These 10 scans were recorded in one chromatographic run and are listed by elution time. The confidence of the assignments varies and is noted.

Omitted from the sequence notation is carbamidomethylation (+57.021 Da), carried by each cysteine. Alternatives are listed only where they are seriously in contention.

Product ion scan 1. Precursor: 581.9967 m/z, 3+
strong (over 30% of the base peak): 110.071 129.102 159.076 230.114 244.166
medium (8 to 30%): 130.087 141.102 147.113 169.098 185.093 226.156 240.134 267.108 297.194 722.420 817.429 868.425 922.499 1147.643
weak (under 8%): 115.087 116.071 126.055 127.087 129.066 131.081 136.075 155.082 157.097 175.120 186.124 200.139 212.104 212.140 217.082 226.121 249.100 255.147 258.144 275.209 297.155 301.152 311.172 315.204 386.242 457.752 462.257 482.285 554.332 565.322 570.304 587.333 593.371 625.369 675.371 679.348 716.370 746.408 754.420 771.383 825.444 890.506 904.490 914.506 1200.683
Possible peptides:
  TGAAPAKPKPAEAPAAAPK, near certain, 99%
Molecular formula: C78H130N22O23
Intensity explained: 57%
Neutral mass: 1742.968 Da
Annotated peaks:
129.10,y1-H2O+
130.09,y1-NH3+
131.08,a2+
147.11,y1+
159.08,b2+
212.10,b3-H2O+
226.16,y2-H2O+
230.11,b3+
240.13,AAP internal
244.17,y2+
297.16,GAAP internal
297.19,y3-H2O+
301.15,b4+
311.17,AAPA internal
315.20,y3+
386.24,y4+
554.33,y6+
565.32,y12-H2O++
625.37,y7+
722.42,y15++
754.42,y8+
825.44,y9+
904.49,y10-H2O+
922.50,y10+
1147.64,y12+

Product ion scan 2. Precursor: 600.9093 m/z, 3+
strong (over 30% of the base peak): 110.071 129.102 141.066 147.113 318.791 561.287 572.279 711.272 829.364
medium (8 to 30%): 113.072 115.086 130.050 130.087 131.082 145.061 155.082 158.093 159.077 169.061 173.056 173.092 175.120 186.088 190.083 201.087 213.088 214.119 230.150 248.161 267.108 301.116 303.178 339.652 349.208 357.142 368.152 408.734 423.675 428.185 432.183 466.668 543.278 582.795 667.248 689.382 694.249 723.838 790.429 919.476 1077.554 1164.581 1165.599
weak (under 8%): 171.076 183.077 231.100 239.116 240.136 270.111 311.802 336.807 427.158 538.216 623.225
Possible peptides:
  TGTDDDTHEPCPGDGAR, very likely, 90%
Molecular formula: C69H105N23O32S
Intensity explained: 24%
Neutral mass: 1799.706 Da
Annotated peaks:
110.07,immonium H
131.08,a2+
141.07,b2-H2O+
158.09,y1-NH3+
159.08,b2+
175.12,y1+
270.11,PGD internal
301.12,GDGA internal
303.18,y3+
357.14,b4-H2O+
572.28,y6+
829.36,y8+

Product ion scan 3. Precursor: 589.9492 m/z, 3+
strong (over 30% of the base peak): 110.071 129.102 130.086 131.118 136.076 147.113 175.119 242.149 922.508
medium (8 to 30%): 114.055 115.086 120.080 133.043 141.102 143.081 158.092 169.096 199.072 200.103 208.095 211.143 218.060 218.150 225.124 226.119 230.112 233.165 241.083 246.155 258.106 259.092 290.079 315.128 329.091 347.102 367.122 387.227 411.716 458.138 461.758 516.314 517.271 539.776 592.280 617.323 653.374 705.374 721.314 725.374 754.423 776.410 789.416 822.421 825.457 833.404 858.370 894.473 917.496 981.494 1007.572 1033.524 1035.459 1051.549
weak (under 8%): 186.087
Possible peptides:
  IQEGCEEPATHNALAK, near certain, 99%
Molecular formula: C73H118N22O27S
Intensity explained: 48%
Neutral mass: 1766.826 Da
Annotated peaks:
110.07,immonium H
129.10,y1-H2O+
130.09,y1-NH3+
133.04,immonium C(cam)
147.11,y1+
218.15,y2+
225.12,b2-NH3+
242.15,b2+
315.13,QEG internal
329.09,EGC-H2O internal
347.10,EGC internal
461.76,y9++
516.31,y5+
517.27,y10-H2O++
592.28,PATHNA internal
653.37,y6+
754.42,y7+
825.46,y8+
922.51,y9+
1051.55,y10+
Likely co-fragmented peptide: AASDSEAEELR, 2+, precursor 589.27. Ions: b2+ 143.08, y1+ 175.12, b3+ 230.11, y5+ 617.32, y7+ 833.40, y9+ 1035.46

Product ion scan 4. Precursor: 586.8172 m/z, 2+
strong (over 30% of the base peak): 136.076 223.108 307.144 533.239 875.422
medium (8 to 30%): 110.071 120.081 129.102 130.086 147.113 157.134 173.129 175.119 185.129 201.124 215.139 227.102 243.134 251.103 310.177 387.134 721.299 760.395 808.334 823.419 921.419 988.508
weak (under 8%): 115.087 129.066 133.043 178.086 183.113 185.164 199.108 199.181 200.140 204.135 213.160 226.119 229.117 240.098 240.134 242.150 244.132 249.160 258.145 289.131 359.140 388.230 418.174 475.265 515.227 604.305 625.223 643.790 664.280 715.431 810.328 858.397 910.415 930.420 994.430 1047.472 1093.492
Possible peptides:
  AIIDGVENVSR, near certain, 99%
Molecular formula: C49H85N15O18
Intensity explained: 17%
Neutral mass: 1171.620 Da
Annotated peaks:
157.13,a2+
175.12,y1+
185.13,b2+
475.27,y4+
604.31,y5+
760.40,y7+
858.40,y8-NH3+
875.42,y8+
988.51,y9+
Likely co-fragmented peptide: SYLSGMPECK, 2+, precursor 586.26. Ions: y1+ 147.11, b2+ 251.10, y2+ 307.14, y4+ 533.24, y5+ 664.28, y6+ 721.30, y7+ 808.33, y8+ 921.42

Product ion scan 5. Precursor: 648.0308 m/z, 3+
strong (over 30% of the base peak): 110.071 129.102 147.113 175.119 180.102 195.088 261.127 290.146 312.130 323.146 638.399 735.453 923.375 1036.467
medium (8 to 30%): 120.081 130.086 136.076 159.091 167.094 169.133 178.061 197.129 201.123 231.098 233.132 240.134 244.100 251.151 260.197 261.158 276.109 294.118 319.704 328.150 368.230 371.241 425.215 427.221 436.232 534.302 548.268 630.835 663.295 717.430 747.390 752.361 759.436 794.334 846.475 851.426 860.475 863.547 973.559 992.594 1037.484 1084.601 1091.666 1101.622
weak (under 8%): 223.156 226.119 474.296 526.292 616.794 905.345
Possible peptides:
  SSHLPTEVVEKPPAVPVR, near certain, 99%
Molecular formula: C87H144N24O26
Intensity explained: 33%
Neutral mass: 1941.071 Da
Annotated peaks:
110.07,immonium H
175.12,y1+
294.12,b3-H2O+
312.13,b3+
319.70,y6++
328.15,PTE internal
368.23,y7++
371.24,y3+
425.22,b4+
427.22,PTEV internal
526.29,PTEVV internal
638.40,y6+
735.45,y7+
752.36,b7+
759.44,y14++
851.43,b8+
863.55,y8+
992.59,y9+
1091.67,y10+
Likely co-fragmented peptide: GHQLLSADVDIK, 2+, precursor 648.35. Ions: y1+ 147.11, b2+ 195.09, y2+ 260.20, b3+ 323.15, b4+ 436.23, y4+ 474.30, y7+ 747.39, y8+ 860.48, y9+ 973.56, y10+ 1101.62

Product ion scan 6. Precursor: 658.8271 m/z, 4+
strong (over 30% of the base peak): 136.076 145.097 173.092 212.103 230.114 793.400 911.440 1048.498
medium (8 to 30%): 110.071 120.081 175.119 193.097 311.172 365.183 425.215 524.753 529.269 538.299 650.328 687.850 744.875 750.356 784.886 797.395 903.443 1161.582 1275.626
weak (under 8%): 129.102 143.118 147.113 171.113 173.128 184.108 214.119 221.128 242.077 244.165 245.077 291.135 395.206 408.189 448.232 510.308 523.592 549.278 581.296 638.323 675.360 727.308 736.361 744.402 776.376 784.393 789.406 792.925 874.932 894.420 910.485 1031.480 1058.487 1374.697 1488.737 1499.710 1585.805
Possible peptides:
  LGISNDTHVVVYDGDHLGSFYAPR, toss-up, 60%
  none of these, toss-up, 40%
Neutral mass: 2631.279 Da
Annotated peaks:
110.07,immonium H
120.08,immonium F
136.08,immonium Y
143.12,a2+
171.11,b2+
175.12,y1+
797.40,y7+
910.49,y8+

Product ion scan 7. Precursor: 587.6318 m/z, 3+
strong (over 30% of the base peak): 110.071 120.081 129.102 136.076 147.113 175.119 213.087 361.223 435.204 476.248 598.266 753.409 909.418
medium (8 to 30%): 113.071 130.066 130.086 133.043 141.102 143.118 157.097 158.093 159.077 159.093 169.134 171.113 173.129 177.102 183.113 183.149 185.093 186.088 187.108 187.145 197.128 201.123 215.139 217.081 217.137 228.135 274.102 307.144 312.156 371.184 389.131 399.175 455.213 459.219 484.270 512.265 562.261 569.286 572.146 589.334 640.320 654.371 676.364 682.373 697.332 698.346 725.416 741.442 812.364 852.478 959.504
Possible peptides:
  GFGHIGIAVPDVYGACK, near certain, 99%
Molecular formula: C80H121N21O22S
Intensity explained: 63%
Neutral mass: 1759.874 Da
Annotated peaks:
110.07,immonium H
120.08,immonium F
129.10,y1-H2O+
130.09,y1-NH3+
133.04,immonium C(cam)
136.08,immonium Y
143.12,IG-CO internal
147.11,y1+
169.13,VP-CO internal
171.11,IG internal
177.10,a2+
185.09,PD-CO internal
197.13,VP internal
213.09,PD internal
307.14,y2+
312.16,VPD internal
371.18,a4+
399.18,b4+
435.20,y4+
455.21,y8++
484.27,a5+
512.27,b5+
569.29,b6+
598.27,y5+
654.37,a7+
682.37,b7+
697.33,y6+
725.42,a8+
753.41,b8+
812.36,y7+
852.48,b9+
909.42,y8+

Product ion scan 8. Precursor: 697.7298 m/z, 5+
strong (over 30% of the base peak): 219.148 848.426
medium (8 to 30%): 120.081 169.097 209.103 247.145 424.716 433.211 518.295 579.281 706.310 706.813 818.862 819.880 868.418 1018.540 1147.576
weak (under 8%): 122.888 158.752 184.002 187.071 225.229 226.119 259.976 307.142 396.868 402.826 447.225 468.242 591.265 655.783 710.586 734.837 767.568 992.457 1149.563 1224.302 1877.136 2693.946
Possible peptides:
  AHCIYGLHNDETPAGLPAVAEEFVEDKDVCK, very likely, 90%
Molecular formula: C151H230N40O51S2
Intensity explained: 31%
Neutral mass: 3483.613 Da
Annotated peaks:
120.08,immonium F
209.10,b2+
226.12,PAG internal
307.14,y2+
468.24,PAVAE internal
579.28,y15+++
591.27,b10++
655.78,b11++
706.31,b12++
706.81,b12++ 13C
734.84,y12++
818.86,b15++
819.88,y14++
868.42,y15++
992.46,y8+

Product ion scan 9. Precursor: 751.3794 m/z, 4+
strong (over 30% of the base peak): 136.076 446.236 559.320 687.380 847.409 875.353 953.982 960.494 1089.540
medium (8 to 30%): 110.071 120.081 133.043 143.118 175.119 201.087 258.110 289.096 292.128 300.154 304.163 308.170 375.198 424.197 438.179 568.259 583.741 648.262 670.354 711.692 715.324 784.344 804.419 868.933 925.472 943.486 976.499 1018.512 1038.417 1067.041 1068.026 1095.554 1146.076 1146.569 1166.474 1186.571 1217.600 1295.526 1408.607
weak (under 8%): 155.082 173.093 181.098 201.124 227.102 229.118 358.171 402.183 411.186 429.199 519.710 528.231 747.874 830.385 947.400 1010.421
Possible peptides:
  EALDLGITGPEGIEISRPEELEAEAAHR, very likely, 90%
Molecular formula: C128H208N36O47
Intensity explained: 23%
Neutral mass: 3001.488 Da
Annotated peaks:
110.07,immonium H
173.09,a2+
175.12,y1+
201.09,b2+
300.15,ALD internal
411.19,b4-H2O+
429.20,b4+
711.69,y19+++
747.87,y13++
804.42,y14++
868.93,y15++
925.47,y16++
943.49,b27+++
953.98,y17++
1018.51,y18++
1067.04,y19++
1095.55,y20++
1146.08,y21++
1146.57,y21++ 13C

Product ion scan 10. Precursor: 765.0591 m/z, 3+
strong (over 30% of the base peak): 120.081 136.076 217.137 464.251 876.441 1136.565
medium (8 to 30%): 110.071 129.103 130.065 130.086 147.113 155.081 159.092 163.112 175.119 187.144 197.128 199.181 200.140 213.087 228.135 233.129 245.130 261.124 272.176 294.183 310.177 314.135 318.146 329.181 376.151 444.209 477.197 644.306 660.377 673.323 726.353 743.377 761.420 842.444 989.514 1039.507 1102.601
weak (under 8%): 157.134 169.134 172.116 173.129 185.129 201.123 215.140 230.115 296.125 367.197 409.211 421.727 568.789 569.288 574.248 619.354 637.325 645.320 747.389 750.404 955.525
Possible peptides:
  WLDTQVVLAMPYDTPVPGYK, near certain, 99%
Molecular formula: C108H161N23O30S
Intensity explained: 70%
Neutral mass: 2292.155 Da
Annotated peaks:
129.10,y1-H2O+
130.09,y1-NH3+
136.08,immonium Y
147.11,y1+
155.08,PG internal
157.13,LA-CO internal
159.09,immonium W
169.13,PV-CO internal
185.13,LA internal
197.13,PV internal
200.14,QV-CO internal
228.14,QV internal
230.12,TQ internal
233.13,PY-CO internal
261.12,PY internal
272.18,a2+
294.18,PVP internal
296.13,DTP-H2O internal
310.18,y2+
314.14,DTP internal
318.15,PGY internal
329.18,TQV internal
367.20,y3+
376.15,PYD internal
444.21,DTQV internal
464.25,y4+
477.20,PYDT internal
568.79,y10++
569.29,y10++ 13C
574.25,PYDTP internal
644.31,b5+
660.38,y6+
673.32,PYDTPV internal
743.38,b6+
761.42,y7+
842.44,b7+
876.44,y8+
955.53,b8+
1039.51,y9+
1136.57,y10+

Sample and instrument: The biological material was derived from Oryctolagus cuniculus. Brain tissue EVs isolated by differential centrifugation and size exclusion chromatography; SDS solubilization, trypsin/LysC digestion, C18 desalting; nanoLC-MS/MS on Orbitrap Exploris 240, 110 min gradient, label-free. Sample details: material: brain-derived extracellular vesicles. Proteolytic enzyme: trypsin. Mass spectrometer used: Orbitrap Exploris 240.